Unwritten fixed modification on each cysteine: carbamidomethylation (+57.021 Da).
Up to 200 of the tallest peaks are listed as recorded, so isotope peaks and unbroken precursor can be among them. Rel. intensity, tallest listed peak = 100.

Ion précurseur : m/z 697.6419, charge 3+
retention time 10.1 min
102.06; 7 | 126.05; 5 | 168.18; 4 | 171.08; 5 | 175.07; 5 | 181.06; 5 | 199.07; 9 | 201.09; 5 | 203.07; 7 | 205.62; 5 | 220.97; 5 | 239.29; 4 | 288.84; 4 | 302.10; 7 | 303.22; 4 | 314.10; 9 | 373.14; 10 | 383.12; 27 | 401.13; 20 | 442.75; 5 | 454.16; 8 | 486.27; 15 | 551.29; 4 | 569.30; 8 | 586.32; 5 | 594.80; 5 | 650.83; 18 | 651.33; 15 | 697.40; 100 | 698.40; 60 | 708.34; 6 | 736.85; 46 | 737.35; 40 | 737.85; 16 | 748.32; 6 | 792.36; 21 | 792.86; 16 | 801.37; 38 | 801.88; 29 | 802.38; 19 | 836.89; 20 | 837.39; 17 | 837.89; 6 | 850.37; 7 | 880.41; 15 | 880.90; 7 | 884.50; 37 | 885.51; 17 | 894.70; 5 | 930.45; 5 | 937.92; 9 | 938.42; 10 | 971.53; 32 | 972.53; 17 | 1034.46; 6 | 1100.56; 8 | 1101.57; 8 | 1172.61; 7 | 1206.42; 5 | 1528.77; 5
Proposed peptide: ESDSAEGDEAESPEQQVRK, probability 99%
Theoretical neutral mass: 2089.9036 Da
Precursor error: +0.1 ppm
Source protein: DENN domain-containing protein 1A (DENND1A, Q8TEH3)
Species: Homo sapiens
Observed mass: 2089.904 Da
Stretches of unproven order: E1-S2, P13-V17, R18-K19
Peak identities:
m/z 102.06: a1
m/z 175.07: internal SD-CO
m/z 199.07: b2-H2O
m/z 201.09: internal AE
m/z 203.07: internal SD
m/z 302.10: internal EGD
m/z 303.22: y2
m/z 314.10: b3-H2O
m/z 373.14: internal AEGD
m/z 401.13: b4-H2O
m/z 442.75: y7^2
m/z 486.27: y8^2
m/z 586.32: y10^2
m/z 650.83: y11^2
m/z 651.33: y11^2 iso1
m/z 708.34: y12^2
m/z 736.85: y13^2
m/z 737.35: y13^2 iso1
m/z 737.85: y13^2 iso2
m/z 792.36: y14-H2O^2
m/z 792.86: y14-H2O^2 iso1
m/z 801.37: y14^2
m/z 801.88: y14^2 iso1
m/z 802.38: y14^2 iso2
m/z 836.89: y15^2
m/z 837.39: y15^2 iso1
m/z 837.89: y15^2 iso2
m/z 880.41: y16^2
m/z 880.90: y16^2 iso1
m/z 884.50: y7
m/z 885.51: y7 iso1
m/z 937.92: y17^2
m/z 971.53: y8
m/z 972.53: y8 iso1
m/z 1100.56: y9
m/z 1101.57: y9 iso1

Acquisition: The sample derives from Homo sapiens. Digestion protease: trypsin. Fragmentation mode: HCD.